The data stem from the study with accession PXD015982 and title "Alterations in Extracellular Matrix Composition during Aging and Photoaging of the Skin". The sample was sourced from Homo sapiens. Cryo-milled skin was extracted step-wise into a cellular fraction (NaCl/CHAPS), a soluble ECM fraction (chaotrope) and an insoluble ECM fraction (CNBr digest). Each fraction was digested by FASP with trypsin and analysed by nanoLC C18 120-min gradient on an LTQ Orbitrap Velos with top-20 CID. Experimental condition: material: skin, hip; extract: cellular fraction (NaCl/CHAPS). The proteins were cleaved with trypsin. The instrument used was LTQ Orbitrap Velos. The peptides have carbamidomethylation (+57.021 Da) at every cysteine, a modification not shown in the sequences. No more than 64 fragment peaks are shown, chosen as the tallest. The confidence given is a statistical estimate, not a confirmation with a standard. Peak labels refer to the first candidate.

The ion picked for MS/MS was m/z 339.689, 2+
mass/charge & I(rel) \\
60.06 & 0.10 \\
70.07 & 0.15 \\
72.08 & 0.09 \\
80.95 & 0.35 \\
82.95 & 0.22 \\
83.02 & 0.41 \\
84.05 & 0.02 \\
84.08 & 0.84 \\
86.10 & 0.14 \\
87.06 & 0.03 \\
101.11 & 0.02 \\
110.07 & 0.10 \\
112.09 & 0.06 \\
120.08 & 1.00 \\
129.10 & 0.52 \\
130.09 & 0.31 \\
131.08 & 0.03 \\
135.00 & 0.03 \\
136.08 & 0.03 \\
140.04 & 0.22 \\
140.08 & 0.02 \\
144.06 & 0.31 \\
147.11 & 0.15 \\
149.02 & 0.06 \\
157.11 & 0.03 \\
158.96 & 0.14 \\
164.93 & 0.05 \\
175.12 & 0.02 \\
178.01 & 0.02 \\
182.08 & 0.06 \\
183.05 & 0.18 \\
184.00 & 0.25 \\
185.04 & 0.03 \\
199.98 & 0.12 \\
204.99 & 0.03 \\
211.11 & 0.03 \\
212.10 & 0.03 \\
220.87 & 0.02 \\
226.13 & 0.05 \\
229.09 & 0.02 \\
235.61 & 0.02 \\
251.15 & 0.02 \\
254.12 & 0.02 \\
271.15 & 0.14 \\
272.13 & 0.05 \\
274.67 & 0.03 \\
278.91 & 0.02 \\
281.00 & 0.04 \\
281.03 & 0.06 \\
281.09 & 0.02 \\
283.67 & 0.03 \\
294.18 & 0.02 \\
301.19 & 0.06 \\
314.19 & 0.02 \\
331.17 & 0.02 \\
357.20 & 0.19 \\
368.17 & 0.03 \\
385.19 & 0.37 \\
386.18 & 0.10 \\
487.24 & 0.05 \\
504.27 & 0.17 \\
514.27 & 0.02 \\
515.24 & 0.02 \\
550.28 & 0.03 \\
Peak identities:
m/z 147.11: y1 +K
m/z 294.18: y2 +F
m/z 271.15: b3 +GRG
m/z 385.19: b5 +GG
m/z 129.10: y1-H2O
m/z 130.09: y1-NH3
m/z 254.12: b3-NH3
m/z 368.17: b5-NH3
m/z 515.24: b6-NH3
m/z 357.20: a5
m/z 331.17: p-NH3^2
m/z 84.08: imm(K-NH3)
m/z 101.11: imm(K)
m/z 112.09: imm(R-NH3)
m/z 120.08: imm(F)
Proposed peptide: GRGGGFK
Certainty: 75%
Also possible: none